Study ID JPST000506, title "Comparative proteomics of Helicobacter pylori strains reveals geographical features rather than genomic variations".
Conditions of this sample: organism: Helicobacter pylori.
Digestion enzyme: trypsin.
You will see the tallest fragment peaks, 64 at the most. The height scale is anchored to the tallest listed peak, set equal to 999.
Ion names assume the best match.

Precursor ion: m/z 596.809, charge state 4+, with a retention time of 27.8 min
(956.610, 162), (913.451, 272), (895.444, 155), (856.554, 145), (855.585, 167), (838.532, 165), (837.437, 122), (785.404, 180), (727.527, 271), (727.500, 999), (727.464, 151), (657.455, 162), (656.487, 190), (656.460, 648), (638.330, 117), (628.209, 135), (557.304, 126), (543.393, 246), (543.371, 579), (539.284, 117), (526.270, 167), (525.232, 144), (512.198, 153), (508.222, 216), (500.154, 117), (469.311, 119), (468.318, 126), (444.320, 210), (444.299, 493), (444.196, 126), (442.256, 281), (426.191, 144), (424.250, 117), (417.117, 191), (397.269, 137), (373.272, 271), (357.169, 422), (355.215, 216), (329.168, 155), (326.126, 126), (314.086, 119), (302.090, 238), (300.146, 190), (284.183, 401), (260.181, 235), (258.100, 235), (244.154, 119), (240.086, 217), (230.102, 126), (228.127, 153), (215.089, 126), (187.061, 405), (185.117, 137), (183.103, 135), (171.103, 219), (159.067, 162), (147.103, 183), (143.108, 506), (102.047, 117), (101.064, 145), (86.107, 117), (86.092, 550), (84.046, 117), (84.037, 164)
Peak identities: 444.320: y4; 543.393: y5; 656.460: y6; 727.500: y7; 956.610: y9; 557.304: b6; 785.404: b8; 913.451: b9; 838.532: y8-NH3; 539.284: b6-H2O; 895.444: b9-H2O
Assignment: GLGEISVEQVDADDTQALVALIK (90%)
Modifications: none
Elemental formula: C103H174N26O38
Matched intensity: 23%
Residues the ladder does not order: G1-S6, V7-E8, V10-D14, T15-Q16, A20-K23